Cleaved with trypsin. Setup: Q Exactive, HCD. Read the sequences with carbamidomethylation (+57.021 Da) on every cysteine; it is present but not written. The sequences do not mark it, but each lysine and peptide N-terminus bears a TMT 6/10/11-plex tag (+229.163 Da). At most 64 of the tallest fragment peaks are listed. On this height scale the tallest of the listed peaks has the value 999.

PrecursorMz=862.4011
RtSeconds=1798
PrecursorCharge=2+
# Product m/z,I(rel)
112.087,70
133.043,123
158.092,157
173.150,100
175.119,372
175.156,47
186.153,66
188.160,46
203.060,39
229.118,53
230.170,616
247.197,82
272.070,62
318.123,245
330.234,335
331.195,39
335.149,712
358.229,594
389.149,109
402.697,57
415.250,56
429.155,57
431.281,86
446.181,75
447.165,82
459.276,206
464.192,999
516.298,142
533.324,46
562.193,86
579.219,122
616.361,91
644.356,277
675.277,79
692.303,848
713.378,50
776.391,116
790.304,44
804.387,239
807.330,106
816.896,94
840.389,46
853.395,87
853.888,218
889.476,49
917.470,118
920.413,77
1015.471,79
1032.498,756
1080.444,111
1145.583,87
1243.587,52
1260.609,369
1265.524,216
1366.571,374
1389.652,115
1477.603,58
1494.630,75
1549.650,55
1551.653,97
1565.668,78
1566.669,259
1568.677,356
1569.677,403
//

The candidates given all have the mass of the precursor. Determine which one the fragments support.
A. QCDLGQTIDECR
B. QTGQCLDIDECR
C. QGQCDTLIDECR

B

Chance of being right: 99%
Peaks accounted for:
| m/z | ion |
|---|---|
| 112.09 | immonium R-NH3 |
| 133.04 | immonium C(cam) |
| 158.09 | y1-NH3 |
| 175.12 | y1 |
| 229.12 | int. LD |
| 230.17 | cleaved tag |
| 318.12 | y2-NH3 |
| 330.23 | a1 |
| 335.15 | y2 |
| 358.23 | b1 |
| 389.15 | int. CLD |
| 431.28 | a2 |
| 446.18 | y3-H2O |
| 447.17 | y3-NH3 |
| 459.28 | b2 |
| 464.19 | y3 |
| 516.30 | b3 |
| 562.19 | y4-NH3 |
| 579.22 | y4 |
| 616.36 | a4 |
| 644.36 | b4 |
| 675.28 | y5-NH3 |
| 692.30 | y5 |
| 776.39 | a5 |
| 790.30 | y6-NH3 |
| 804.39 | b5 |
| 807.33 | y6 |
| 853.40 | precursor-H2O++ |
| 853.89 | precursor-NH3++ |
| 889.48 | a6 |
| 917.47 | b6 |
| 920.41 | y7 |
| 1015.47 | b7-NH3 |
| 1032.50 | b7 |
| 1080.44 | y8 |
| 1145.58 | b8 |
| 1243.59 | b9-NH3 |
| 1260.61 | b9 |
| 1265.52 | y10 |
| 1366.57 | y11 |
| 1389.65 | b10 |